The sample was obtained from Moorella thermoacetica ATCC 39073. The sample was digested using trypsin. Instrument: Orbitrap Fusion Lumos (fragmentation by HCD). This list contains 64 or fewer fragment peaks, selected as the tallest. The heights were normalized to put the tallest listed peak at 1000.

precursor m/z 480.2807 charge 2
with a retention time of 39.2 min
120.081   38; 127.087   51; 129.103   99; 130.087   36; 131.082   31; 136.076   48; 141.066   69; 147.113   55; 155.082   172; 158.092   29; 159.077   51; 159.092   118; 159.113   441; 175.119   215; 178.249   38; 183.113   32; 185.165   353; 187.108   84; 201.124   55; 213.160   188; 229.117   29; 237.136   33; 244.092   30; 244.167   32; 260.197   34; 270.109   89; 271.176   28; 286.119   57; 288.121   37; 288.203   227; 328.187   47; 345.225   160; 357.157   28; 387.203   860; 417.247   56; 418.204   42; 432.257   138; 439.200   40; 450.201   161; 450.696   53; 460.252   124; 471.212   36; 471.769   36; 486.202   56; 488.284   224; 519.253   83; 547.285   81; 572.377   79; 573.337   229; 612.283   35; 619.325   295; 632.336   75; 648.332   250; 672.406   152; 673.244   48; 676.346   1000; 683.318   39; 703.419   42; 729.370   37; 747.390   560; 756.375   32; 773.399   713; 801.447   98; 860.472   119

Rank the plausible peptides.
VLVTDLGSR
Certainty: 0.99

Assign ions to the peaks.
y_1-17 = 158.092, y_1 = 175.119, a_2 = 185.165, b_2 = 213.160, y_4 = 432.257, precursor-17^2+ = 471.769, y_5 = 547.285, y_6 = 648.332

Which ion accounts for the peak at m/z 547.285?
The ion y_5 accounts for m/z 547.285: the last 5 residues (DLGSR), charge 1+.

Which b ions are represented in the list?
b2.

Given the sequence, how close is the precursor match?
With a calculated m/z of 480.2796, the error comes to +2.2 ppm.